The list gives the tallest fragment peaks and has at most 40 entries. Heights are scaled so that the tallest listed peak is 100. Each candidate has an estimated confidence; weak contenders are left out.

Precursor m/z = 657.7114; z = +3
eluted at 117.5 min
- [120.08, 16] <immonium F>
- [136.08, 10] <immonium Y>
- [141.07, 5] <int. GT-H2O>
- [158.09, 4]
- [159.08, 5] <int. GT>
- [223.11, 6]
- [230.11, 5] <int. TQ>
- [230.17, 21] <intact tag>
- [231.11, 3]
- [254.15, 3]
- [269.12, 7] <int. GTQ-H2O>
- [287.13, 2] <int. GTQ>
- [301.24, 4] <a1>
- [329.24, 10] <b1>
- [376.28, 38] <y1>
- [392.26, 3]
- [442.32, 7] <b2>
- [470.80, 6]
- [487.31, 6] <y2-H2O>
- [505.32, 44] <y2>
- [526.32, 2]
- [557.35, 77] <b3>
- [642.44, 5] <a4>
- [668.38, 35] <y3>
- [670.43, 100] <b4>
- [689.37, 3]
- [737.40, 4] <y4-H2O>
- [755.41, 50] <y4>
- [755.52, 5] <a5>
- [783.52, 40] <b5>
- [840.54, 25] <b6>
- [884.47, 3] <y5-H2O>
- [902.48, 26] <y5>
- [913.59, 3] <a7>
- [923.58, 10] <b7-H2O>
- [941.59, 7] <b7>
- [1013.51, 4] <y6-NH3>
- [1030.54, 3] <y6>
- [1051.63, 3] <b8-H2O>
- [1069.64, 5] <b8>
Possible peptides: {"[TMT6plex]-VIDLIGTQFSYEK[TMT6plex]": "99%"}
Mods: a TMT 6/10/11-plex tag on the N-terminus and a TMT 6/10/11-plex tag on K13
Precursor error: -0.3 ppm
Intensity explained: 95%
Backbone bonds with an ion: 12 of 12
Protein: Ubiquitin carboxyl-terminal hydrolase 47 (Usp47, Q24574)
Location: 38-50
Neutral mass: 1970.112 Da

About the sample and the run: Organism of origin: Drosophila melanogaster. The sample: run type: fraction series; strain: w1118; material: thorax (skeletal muscle), male; mixed conditions: age 1 week and 8 weeks; fraction: 7. The digestion used trypsin. Spectra from Orbitrap Fusion, fragmentation method HCD.